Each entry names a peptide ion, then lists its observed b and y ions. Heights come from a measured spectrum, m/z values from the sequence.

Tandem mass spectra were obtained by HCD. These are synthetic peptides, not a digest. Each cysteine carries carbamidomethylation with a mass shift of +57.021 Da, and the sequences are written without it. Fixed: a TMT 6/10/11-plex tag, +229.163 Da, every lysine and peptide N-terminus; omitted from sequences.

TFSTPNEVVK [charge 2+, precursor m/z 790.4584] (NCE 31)
1249.699 / 260 "y9"; 1204.641 / 340 "b9"; 1105.573 / 290 "b8"; 1102.631 / 280 "y8"; 1015.599 / 160 "y7";
1006.504 / 290 "b7"; 914.551 / 999 "y6"; 666.366 / 679 "b4"; 574.413 / 230 "y3"; 565.318 / 290 "b3";
478.286 / 240 "b2"; 475.344 / 290 "y2"; 376.276 / 769 "y1"; 331.218 / 290 "b1"

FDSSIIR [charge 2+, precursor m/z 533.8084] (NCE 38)
892.498 / 140 "b6"; 779.414 / 480 "b5"; 690.378 / 100 "y6"; 666.330 / 599 "b4"; 579.298 / 90 "b3";
575.351 / 719 "y5"; 492.266 / 410 "b2"; 488.319 / 40 "y4"; 401.287 / 20 "y3"; 377.239 / 100 "b1";
288.203 / 60 "y2"; 175.119 / 999 "y1"

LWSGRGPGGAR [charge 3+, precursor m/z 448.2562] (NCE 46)
727.396 / 20 "y8"; 673.387 / 60 "b4"; 616.366 / 90 "b3"; 529.334 / 200 "b2"; 514.273 / 350 "y6";
500.757 / 30 "y10^2"; 457.252 / 230 "y5"; 415.248 / 40 "b5^2"; 360.199 / 180 "y4"; 343.254 / 549 "b1";
303.178 / 70 "y3"; 246.156 / 40 "y2"; 229.130 / 170 "y5^2"; 175.119 / 999 "y1"

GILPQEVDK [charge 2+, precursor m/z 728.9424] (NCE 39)
1170.693 / 20 "y8"; 1081.609 / 150 "b8"; 1057.609 / 140 "y7"; 966.582 / 70 "b7"; 944.525 / 949 "y6";
867.514 / 140 "b6"; 847.472 / 60 "y5"; 738.471 / 90 "b5"; 719.414 / 150 "y4"; 610.413 / 20 "b4";
590.371 / 200 "y3"; 513.360 / 959 "b3"; 491.303 / 230 "y2"; 472.766 / 70 "y6^2"; 400.276 / 999 "b2";
376.276 / 819 "y1"; 287.192 / 320 "b1"

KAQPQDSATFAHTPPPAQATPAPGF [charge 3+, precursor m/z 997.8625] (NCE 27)
1841.991 / 20 "b13"; 1336.714 / 160 "b22^2"; 1252.669 / 180 "b20^2"; 1202.145 / 60 "b19^2"; 1166.626 / 50 "b18^2";
1150.589 / 30 "y12"; 1126.662 / 30 "b6"; 1102.597 / 20 "b17^2"; 970.026 / 20 "b14^2"; 921.499 / 160 "b13^2";
870.975 / 50 "b12^2"; 802.446 / 100 "b11^2"; 786.524 / 30 "b3"; 766.927 / 10 "b10^2"; 642.869 / 10 "b8^2";
589.298 / 50 "y6"; 587.428 / 10 "b1"; 563.835 / 30 "b6^2"; 488.250 / 260 "y5"; 393.766 / 10 "b3^2";
391.198 / 30 "y4"; 320.160 / 999 "y3"; 223.108 / 20 "y2"

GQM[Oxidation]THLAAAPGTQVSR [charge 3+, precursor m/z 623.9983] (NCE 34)
1126.588 / 20 "b9"; 1070.595 / 133 "y11"; 957.511 / 469 "y10"; 886.474 / 316 "y9"; 815.437 / 255 "y8";
800.392 / 61 "b5"; 755.388 / 10 "b13^2"; 744.400 / 836 "y7"; 728.372 / 10 "y14^2"; 663.333 / 122 "b4";
647.347 / 71 "y6"; 640.835 / 10 "b11^2"; 604.331 / 20 "y12^2"; 590.326 / 20 "y5"; 563.797 / 285 "b9^2";
562.286 / 51 "b3"; 528.279 / 601 "b8^2"; 492.760 / 693 "b7^2"; 489.278 / 20 "y4"; 479.259 / 10 "y10^2";
457.242 / 571 "b6^2"; 443.741 / 92 "y9^2"; 415.250 / 31 "b2"; 408.222 / 10 "y8^2"; 400.700 / 999 "b5^2";
372.704 / 163 "y7^2"; 361.219 / 10 "y3"; 262.151 / 10 "y2"; 175.119 / 41 "y1"

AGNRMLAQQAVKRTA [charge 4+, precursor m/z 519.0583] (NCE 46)
943.534 / 70 "b7"; 872.497 / 130 "b6"; 723.427 / 150 "y11^2"; 685.382 / 140 "b11^2"; 657.906 / 310 "y10^2";
635.848 / 250 "b10^2"; 601.364 / 440 "y9^2"; 600.329 / 460 "b9^2"; 591.675 / 100 "y14^3"; 576.343 / 160 "b12^3";
565.846 / 310 "y8^2"; 536.300 / 709 "b8^2"; 501.816 / 250 "y7^2"; 472.272 / 999 "b3"; 436.752 / 350 "b6^2";
402.269 / 110 "y5^2"; 380.210 / 200 "b5^2"; 358.229 / 450 "b2"; 347.204 / 130 "y3"; 314.690 / 450 "b4^2";
301.207 / 629 "b1"; 191.103 / 90 "y2"

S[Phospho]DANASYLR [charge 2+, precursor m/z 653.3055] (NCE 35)
1131.492 / 50 "b8"; 1018.408 / 40 "b7"; 909.442 / 220 "y8"; 855.345 / 60 "b6"; 794.416 / 799 "y7";
768.313 / 110 "b5"; 723.378 / 130 "y6"; 697.276 / 150 "b4"; 609.336 / 180 "y5"; 583.233 / 90 "b3";
538.298 / 130 "y4"; 512.195 / 440 "b2"; 451.266 / 110 "y3"; 397.169 / 220 "b1"; 288.203 / 110 "y2";
175.119 / 999 "y1"